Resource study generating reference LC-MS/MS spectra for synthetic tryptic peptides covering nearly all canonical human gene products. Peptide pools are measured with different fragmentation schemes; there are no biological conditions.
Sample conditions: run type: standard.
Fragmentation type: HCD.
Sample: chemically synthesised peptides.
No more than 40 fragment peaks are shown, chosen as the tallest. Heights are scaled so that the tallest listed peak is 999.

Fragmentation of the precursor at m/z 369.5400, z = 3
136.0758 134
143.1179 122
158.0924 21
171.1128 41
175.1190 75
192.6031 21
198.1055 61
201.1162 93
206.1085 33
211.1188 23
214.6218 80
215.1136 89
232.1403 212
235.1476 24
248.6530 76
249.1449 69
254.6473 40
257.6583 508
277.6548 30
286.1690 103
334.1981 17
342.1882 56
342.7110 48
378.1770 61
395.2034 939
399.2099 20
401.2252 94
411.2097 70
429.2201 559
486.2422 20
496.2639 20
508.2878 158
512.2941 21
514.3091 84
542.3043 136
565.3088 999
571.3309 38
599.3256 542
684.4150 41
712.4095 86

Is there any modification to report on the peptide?
Modifications to report: none.

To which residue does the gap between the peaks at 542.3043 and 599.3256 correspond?
The residue matching the gap of 57.0213 is glycine (G), residue mass 57.0215.

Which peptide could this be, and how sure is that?
* ARNSLGLYGR, probability 0.99

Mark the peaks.
| m/z | ion |
|---|---|
| 136.0758 | imm. Y |
| 143.1179 | LG-CO internal |
| 158.0924 | y1-NH3 |
| 171.1128 | LG internal |
| 175.1190 | y1 |
| 198.1055 | y3²⁺ |
| 206.1085 | b4-H2O²⁺ |
| 211.1188 | b2-NH3 |
| 215.1136 | b4²⁺ |
| 232.1403 | y2 |
| 254.6473 | y4²⁺ |
| 342.1882 | b3 |
| 378.1770 | y3-NH3 |
| 395.2034 | y3 |
| 401.2252 | a4 |
| 411.2097 | b4-H2O |
| 429.2201 | b4 |
| 508.2878 | y4 |
| 514.3091 | a5 |
| 542.3043 | b5 |
| 565.3088 | y5 |
| 571.3309 | a6 |
| 599.3256 | b6 |
| 684.4150 | a7 |
| 712.4095 | b7 |